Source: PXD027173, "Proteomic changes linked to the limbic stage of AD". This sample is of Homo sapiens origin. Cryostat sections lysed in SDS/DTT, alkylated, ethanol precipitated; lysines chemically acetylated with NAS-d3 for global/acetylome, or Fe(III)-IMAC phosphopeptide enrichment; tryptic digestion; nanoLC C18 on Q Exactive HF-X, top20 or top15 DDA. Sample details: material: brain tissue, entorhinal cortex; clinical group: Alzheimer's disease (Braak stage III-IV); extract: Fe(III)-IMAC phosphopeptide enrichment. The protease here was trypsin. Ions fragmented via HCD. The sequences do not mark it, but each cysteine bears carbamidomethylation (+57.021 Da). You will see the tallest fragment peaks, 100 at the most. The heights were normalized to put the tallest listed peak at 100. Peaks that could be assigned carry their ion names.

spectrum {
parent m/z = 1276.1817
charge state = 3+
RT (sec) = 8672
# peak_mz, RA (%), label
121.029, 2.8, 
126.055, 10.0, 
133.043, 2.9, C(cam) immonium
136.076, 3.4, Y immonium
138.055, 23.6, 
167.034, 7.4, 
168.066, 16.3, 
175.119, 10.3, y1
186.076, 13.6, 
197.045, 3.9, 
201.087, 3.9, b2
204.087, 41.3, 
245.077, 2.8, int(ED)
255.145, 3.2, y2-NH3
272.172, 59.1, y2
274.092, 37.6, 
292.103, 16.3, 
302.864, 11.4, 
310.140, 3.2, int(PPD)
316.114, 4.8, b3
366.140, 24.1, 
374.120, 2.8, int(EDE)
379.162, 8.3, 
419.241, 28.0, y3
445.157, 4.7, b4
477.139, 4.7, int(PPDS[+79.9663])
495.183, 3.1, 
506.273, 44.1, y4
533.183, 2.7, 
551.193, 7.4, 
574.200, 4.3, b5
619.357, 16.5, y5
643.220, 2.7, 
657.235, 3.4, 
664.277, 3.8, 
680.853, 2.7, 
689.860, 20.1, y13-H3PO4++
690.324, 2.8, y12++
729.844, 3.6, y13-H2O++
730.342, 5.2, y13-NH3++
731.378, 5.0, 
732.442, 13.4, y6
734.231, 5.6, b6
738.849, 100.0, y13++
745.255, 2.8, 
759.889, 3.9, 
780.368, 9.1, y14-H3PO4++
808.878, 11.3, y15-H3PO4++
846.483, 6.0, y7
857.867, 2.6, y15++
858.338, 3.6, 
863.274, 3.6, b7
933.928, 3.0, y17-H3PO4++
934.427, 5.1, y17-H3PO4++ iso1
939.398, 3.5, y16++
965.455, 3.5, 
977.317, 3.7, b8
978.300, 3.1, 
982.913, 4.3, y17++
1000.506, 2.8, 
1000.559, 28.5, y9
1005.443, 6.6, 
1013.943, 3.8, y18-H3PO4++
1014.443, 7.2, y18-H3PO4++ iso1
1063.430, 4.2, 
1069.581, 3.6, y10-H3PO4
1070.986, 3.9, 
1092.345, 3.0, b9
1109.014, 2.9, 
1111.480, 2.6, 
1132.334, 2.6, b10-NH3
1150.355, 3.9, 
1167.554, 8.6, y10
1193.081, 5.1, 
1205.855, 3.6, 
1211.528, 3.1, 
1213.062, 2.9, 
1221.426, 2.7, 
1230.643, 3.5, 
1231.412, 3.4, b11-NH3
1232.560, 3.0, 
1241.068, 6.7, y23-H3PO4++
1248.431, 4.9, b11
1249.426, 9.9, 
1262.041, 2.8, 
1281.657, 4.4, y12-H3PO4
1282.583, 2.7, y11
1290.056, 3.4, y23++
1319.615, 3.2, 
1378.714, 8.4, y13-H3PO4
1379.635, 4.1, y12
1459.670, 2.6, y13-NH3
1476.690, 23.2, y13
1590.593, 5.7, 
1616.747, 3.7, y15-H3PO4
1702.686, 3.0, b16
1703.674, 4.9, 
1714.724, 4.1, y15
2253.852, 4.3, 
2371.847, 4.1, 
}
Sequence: AEDEECENDGVGGNLLCSYGT[+79.9663]PPDS[+79.9663]PGNLLSFPR
Reliability: very strong, 99%
Not ruled out: none in contention
Mods: phosphorylation on T21 and phosphorylation on S25
Calculated monoisotopic mass: 3825.5213 Da
Matched intensity: 60%
From protein: Phosphatidylinositol 5-phosphate 4-kinase type-2 beta (PIP4K2B, P78356)
Position in protein: 302-335
Taxon: Homo sapiens
Precursor neutral mass: 3825.523 Da
Order taken from the database: A1-E2, G10-V11, G12-L16, G20-T21, P26-G27